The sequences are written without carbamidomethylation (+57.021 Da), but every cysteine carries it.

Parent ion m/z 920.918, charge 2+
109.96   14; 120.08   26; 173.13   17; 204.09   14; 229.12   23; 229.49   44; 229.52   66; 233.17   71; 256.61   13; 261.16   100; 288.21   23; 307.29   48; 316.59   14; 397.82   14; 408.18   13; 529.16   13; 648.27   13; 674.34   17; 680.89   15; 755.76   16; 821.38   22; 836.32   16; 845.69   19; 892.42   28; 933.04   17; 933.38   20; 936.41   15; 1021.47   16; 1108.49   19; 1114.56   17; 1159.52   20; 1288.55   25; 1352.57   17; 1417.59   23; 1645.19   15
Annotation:
* 288.21 = y2 +LR
* 674.34 = y5 +QEE
* 821.38 = y6 +M(+15.99)
* 892.42 = y7 +A
* 1021.47 = y8 +E
* 1108.49 = y9 +S
* 1352.57 = y11 +ED
* 261.16 = b2 +FL
* 1159.52 = y10-CH4SO
* 233.17 = a2
* 120.08 = F immonium
Candidates, best first:
1. FLVEEDSEAM(+15.99)QEELR (confidence 0.99)
Modified residues: oxidation on M10
Molecular formula: C77H121N19O31S
Matched intensity: 42%
Protein match: Putative calmodulin (A0A0K8RNT9)
Residues: 120-134
Taxon: Ixodes ricinus
Neutral mass: 1839.821 Da

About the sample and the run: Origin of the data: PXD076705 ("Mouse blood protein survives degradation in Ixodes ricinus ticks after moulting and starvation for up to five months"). The analysed material came from Ixodes ricinus. Recorded for this sample: material: whole tick protein extract (pooled ticks). The digestion used trypsin. Acquisition: HCD on Q Exactive HF.